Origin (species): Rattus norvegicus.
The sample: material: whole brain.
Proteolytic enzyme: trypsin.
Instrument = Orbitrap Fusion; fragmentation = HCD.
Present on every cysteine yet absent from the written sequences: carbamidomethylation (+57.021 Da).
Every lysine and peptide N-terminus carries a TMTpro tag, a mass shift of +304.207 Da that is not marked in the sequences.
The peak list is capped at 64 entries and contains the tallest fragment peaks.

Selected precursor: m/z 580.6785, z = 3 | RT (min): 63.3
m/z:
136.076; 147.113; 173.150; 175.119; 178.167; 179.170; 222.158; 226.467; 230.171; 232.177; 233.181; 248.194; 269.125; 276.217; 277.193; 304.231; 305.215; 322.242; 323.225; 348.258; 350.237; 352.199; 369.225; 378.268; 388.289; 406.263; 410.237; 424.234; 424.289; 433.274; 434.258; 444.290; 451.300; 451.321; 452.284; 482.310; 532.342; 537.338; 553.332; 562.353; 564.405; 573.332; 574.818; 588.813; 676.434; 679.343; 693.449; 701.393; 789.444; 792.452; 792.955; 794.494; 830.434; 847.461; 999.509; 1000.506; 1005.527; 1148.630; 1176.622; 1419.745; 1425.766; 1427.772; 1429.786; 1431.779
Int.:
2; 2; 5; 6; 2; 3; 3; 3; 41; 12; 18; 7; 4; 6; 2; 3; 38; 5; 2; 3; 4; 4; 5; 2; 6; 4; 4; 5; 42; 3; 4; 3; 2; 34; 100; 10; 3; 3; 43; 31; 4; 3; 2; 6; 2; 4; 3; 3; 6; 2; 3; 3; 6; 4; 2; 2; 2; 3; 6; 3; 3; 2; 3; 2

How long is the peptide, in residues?
Number of residues: 9.

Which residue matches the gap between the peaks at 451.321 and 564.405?
Measured gap 113.084 versus residue mass 113.084: a match to leucine or isoleucine (L/I).

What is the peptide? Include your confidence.
REQEVTELK (0.99)

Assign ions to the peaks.
intact tag at 305.215, y1 at 451.321, b7²⁺ at 588.813, b7 at 1176.622, b4-NH3 at 830.434, b4²⁺ at 424.234, y2 at 564.405, b4 at 847.461, b3-NH3 at 701.393, a7 at 1148.630, y3 at 693.449, b2-NH3 at 573.332, y4 at 794.494